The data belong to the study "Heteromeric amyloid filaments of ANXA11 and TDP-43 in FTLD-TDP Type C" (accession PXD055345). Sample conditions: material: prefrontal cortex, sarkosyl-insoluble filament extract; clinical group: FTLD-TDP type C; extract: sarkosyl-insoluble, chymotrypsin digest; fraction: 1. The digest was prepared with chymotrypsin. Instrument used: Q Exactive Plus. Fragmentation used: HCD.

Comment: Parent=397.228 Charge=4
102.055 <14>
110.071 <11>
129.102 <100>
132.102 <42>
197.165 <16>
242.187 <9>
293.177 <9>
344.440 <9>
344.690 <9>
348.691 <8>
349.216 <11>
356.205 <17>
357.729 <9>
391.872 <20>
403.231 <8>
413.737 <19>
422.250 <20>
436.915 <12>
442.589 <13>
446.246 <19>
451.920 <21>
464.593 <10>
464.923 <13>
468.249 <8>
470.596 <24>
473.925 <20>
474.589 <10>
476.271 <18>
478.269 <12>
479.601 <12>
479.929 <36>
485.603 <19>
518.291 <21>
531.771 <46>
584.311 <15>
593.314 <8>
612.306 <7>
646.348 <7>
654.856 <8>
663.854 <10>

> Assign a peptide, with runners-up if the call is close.
KLKTKDEPQRETL, 99%

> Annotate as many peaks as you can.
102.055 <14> [immonium E]
110.071 <11> [?]
129.102 <100> [?]
132.102 <42> [y1]
197.165 <16> [?]
242.187 <9> [b2]
293.177 <9> [?]
344.440 <9> [?]
344.690 <9> [?]
348.691 <8> [?]
349.216 <11> [b6-NH3^2]
356.205 <17> [?]
357.729 <9> [b6^2]
391.872 <20> [?]
403.231 <8> [?]
413.737 <19> [b7-NH3^2]
422.250 <20> [b7^2]
436.915 <12> [?]
442.589 <13> [?]
446.246 <19> [?]
451.920 <21> [b11^3]
464.593 <10> [?]
464.923 <13> [?]
468.249 <8> [?]
470.596 <24> [?]
473.925 <20> [?]
474.589 <10> [?]
476.271 <18> [?]
478.269 <12> [?]
479.601 <12> [?]
479.929 <36> [?]
485.603 <19> [b12^3]
518.291 <21> [y4]
531.771 <46> [?]
584.311 <15> [?]
593.314 <8> [?]
612.306 <7> [int. PQRET]
646.348 <7> [y5]
654.856 <8> [?]
663.854 <10> [y11-H2O^2]